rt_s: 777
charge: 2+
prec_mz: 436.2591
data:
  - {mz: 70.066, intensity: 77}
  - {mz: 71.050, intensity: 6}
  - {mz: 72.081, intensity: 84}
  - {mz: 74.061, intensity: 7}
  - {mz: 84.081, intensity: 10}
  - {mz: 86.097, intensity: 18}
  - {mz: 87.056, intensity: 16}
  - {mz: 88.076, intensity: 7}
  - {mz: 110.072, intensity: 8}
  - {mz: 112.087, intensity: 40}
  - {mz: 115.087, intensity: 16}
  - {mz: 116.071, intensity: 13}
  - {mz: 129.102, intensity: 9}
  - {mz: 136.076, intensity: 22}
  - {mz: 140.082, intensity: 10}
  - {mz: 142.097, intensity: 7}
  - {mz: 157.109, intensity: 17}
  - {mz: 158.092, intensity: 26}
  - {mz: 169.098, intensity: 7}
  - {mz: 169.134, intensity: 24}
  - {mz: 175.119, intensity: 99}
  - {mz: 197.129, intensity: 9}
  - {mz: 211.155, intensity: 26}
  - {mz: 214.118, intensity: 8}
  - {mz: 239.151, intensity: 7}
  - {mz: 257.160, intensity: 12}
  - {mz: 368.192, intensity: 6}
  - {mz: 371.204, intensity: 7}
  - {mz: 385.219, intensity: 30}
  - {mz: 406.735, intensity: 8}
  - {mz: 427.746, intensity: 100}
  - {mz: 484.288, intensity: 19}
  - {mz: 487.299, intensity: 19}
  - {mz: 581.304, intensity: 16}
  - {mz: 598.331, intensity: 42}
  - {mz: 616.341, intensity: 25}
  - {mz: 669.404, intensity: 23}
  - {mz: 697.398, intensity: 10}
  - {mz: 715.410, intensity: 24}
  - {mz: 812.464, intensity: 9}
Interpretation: RVEVNVR (99%)
PTMs: none
Elemental formula: C36H66N14O11
Mass error: +0.1 ppm
Backbone bonds with an ion: 6 of 6
Observed mass: 870.504 Da
Ions assigned: V immonium at 72.081, N immonium at 87.056, R-NH3 immonium at 112.087, y1-H2O at 157.109, y1-NH3 at 158.092, y1 at 175.119, internal VN at 214.118, b2-NH3 at 239.151, y2-NH3 at 257.160, b3-NH3 at 368.192, y3-NH3 at 371.204, b3 at 385.219, prec-NH3(2+) at 427.746, b4 at 484.288, y4 at 487.299, b5-NH3 at 581.304, b5 at 598.331, y5 at 616.341, a6 at 669.404, b6 at 697.398, y6 at 715.410

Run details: enzyme=trypsin. Note that fragmentation was by HCD.